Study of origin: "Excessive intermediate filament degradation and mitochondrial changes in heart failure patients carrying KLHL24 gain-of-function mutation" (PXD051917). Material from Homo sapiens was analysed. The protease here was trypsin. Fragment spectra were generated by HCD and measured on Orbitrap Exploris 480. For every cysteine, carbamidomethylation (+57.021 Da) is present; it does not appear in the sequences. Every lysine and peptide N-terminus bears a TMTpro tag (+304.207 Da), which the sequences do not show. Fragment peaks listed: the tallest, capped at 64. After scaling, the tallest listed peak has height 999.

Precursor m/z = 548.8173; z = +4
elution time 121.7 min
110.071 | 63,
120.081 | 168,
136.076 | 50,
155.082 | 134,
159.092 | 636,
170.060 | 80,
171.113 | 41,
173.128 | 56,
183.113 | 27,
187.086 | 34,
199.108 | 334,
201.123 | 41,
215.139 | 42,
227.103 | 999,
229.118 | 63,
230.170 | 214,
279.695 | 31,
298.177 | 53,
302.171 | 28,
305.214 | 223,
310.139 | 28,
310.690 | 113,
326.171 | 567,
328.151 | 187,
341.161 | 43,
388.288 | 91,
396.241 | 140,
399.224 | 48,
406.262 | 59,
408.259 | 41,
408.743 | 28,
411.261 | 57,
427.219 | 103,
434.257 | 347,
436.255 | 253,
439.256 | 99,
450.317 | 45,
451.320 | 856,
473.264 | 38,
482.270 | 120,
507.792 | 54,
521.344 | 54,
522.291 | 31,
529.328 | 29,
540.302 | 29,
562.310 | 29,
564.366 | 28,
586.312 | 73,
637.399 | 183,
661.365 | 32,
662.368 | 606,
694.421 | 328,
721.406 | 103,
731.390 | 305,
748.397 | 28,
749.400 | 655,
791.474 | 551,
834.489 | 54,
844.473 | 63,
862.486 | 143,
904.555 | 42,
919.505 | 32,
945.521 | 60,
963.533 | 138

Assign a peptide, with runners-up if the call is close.
1. ELDSITPEVLPGWK - 0.99

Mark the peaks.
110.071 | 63 unassigned,
120.081 | 168 unassigned,
136.076 | 50 unassigned,
155.082 | 134 internal PG,
159.092 | 636 W immonium,
170.060 | 80 unassigned,
171.113 | 41 internal TP-28,
173.128 | 56 internal SI-28,
183.113 | 27 internal SI-18,
187.086 | 34 unassigned,
199.108 | 334 internal TP,
201.123 | 41 internal SI,
215.139 | 42 internal IT,
227.103 | 999 internal PE,
229.118 | 63 internal LD,
230.170 | 214 unassigned,
279.695 | 31 unassigned,
298.177 | 53 unassigned,
302.171 | 28 internal SIT,
305.214 | 223 tag ion,
310.139 | 28 internal TPE-18,
310.690 | 113 y2-17^2+,
326.171 | 567 internal PEV,
328.151 | 187 internal TPE,
341.161 | 43 internal PGW,
388.288 | 91 unassigned,
396.241 | 140 y4^2+,
399.224 | 48 internal SITP,
406.262 | 59 a1,
408.259 | 41 unassigned,
408.743 | 28 unassigned,
411.261 | 57 unassigned,
427.219 | 103 internal TPEV,
434.257 | 347 b1,
436.255 | 253 unassigned,
439.256 | 99 internal PEVL,
450.317 | 45 unassigned,
451.320 | 856 y1,
473.264 | 38 unassigned,
482.270 | 120 unassigned,
507.792 | 54 unassigned,
521.344 | 54 unassigned,
522.291 | 31 unassigned,
529.328 | 29 b2-18,
540.302 | 29 unassigned,
562.310 | 29 unassigned,
564.366 | 28 unassigned,
586.312 | 73 unassigned,
637.399 | 183 y2,
661.365 | 32 unassigned,
662.368 | 606 b3,
694.421 | 328 y3,
721.406 | 103 a4,
731.390 | 305 b4-18,
748.397 | 28 unassigned,
749.400 | 655 b4,
791.474 | 551 y4,
834.489 | 54 a5,
844.473 | 63 b5-18,
862.486 | 143 b5,
904.555 | 42 y5,
919.505 | 32 unassigned,
945.521 | 60 b6-18,
963.533 | 138 b6

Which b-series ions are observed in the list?
b1, b3, b4, b5 and b6.

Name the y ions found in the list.
y1, y2, y3, y4 and y5.